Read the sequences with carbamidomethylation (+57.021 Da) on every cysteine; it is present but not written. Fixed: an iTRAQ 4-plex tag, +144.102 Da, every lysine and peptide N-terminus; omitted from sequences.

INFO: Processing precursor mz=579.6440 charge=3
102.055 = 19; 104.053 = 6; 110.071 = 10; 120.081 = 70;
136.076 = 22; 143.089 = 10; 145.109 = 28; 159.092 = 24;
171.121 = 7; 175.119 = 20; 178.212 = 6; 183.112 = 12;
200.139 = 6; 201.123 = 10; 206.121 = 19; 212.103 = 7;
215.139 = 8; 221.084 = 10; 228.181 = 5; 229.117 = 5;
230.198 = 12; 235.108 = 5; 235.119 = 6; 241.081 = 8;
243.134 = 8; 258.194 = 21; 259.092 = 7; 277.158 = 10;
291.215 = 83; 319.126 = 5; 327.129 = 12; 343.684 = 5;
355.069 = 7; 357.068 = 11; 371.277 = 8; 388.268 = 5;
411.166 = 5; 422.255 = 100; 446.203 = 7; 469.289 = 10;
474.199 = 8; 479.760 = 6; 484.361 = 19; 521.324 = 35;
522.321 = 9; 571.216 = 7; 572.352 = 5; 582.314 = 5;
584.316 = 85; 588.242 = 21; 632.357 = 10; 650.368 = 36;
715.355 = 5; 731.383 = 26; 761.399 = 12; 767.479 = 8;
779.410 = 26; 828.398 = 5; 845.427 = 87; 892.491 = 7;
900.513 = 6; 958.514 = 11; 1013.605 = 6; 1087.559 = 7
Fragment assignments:
422.255 y2
845.427 b6
584.316 b4
291.215 y1
120.081 imm(F)
650.368 y4
521.324 y3
145.109 intact tag
731.383 b5
779.410 y5
258.194 b1
588.242 int. PNDFN
102.055 imm(E)
761.399 y5-H2O
230.198 a1
327.129 int. PND
958.514 b7
469.289 b3
632.357 y4-H2O
201.123 int. EV-CO
241.081 int. EE-H2O
243.134 int. LE
474.199 int. PNDF
215.139 int. LE-CO
259.092 int. EE
1087.559 b8
212.103 int. PN
892.491 y6
104.053 imm(M)
828.398 b6-NH3
229.117 int. EV
Possible peptides:
  LPNDFNLEEVMK (confidence 0.99)
Calculated monoisotopic mass: 1735.9058 Da | Error: +2.5 ppm | Intensity explained: 72% | Taxon: Mus musculus | Observed mass: 1735.910 Da

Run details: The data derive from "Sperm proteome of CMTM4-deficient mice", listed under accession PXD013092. The sample originates from Mus musculus. Cleavage enzyme: trypsin. Instrument of acquisition: Q Exactive.